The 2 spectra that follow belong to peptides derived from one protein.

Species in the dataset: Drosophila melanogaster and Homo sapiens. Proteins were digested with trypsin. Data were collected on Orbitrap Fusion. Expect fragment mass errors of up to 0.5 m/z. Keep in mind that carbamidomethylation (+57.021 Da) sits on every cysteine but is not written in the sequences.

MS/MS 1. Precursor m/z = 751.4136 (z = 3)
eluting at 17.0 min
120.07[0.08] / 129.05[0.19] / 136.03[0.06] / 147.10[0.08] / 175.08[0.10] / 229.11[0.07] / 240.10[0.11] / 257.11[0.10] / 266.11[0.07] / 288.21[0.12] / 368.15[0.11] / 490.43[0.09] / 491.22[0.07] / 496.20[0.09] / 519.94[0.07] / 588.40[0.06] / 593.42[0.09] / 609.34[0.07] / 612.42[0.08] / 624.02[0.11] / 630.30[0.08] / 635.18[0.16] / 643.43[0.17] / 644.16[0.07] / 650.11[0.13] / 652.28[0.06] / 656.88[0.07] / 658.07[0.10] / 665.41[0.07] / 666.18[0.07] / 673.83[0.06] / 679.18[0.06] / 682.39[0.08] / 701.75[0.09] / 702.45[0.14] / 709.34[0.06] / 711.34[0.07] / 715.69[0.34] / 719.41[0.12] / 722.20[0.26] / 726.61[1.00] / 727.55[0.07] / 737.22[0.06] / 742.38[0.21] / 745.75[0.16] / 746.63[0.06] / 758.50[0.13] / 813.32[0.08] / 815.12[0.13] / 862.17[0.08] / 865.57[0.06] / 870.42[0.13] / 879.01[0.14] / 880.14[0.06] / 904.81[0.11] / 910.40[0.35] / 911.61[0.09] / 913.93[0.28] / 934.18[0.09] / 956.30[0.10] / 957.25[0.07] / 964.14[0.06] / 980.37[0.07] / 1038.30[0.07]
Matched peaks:
175.08 → y1 +R
742.38 → y6
813.32 → y7 +A
910.40 → y8 +P
519.94 → y9^2 +K
588.40 → y10^2 +H
652.28 → y11^2 +Q
701.75 → y12^2 +V
758.50 → y13^2 +L
815.12 → y14^2 +I
879.01 → y15^2 +Q
240.10 → b2 +(pyro)-QQ
368.15 → b3 +Q
496.20 → b4 +Q
737.22 → b6 +QI
643.43 → y11-18^2
934.18 → y16-18^2
719.41 → b6-18
711.34 → b12-18^2
709.34 → a6
745.75 → precursor-18^3
Best hit: (pyro)-QQQQQILVQHKPAPTLQQR
Confidence: 0.99

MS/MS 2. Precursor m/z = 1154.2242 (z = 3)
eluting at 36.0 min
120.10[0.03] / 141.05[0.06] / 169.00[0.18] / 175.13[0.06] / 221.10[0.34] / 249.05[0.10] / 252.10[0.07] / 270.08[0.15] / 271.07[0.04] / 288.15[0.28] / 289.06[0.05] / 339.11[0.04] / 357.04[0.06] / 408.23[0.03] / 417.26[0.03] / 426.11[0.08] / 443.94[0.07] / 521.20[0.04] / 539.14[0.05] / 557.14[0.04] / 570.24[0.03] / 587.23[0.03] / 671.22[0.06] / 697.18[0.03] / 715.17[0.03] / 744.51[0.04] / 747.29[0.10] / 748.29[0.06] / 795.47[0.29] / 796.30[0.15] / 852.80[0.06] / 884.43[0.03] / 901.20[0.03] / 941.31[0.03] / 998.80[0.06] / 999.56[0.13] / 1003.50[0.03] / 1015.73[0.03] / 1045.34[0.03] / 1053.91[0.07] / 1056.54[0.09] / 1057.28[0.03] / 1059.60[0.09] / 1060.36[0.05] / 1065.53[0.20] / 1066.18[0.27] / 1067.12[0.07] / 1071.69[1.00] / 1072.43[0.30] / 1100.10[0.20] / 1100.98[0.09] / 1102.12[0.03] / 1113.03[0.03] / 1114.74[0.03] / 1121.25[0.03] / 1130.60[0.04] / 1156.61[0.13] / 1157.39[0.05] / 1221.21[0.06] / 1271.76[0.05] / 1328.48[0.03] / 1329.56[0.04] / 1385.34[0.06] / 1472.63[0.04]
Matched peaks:
175.13 → y1 +R
288.15 → y2 +L
747.29 → y6
795.47 → y13^2
1100.10 → y18^2
1156.61 → y19^2 +I
1221.21 → y20^2 +E
1271.76 → y21^2 +T
1328.48 → y22^2 +N
1385.34 → y23^2 +L
1071.69 → y28^3
249.05 → b2 +TF
417.26 → b4 +PA
270.08 → y2-18
587.23 → b6-18
1003.50 → b10-17
221.10 → a2
120.10 → imm(F)
748.29 → y6 M+1
Best hit: TFPATSSLNTEISDYEDTRPIFIDMVNDLR
Confidence: 0.99

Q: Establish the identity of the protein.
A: Negative elongation factor A (Nelf-A, Q86NP2, Drosophila melanogaster).

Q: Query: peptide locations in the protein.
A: TFPATSSLNTEISDYEDTRPIFIDMVNDLR (99-128), QQQQQILVQHKPAPTLQQR (1080-1098).

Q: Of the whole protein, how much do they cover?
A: Of the 1251 residues in the protein, the peptides cover 49, or 4%.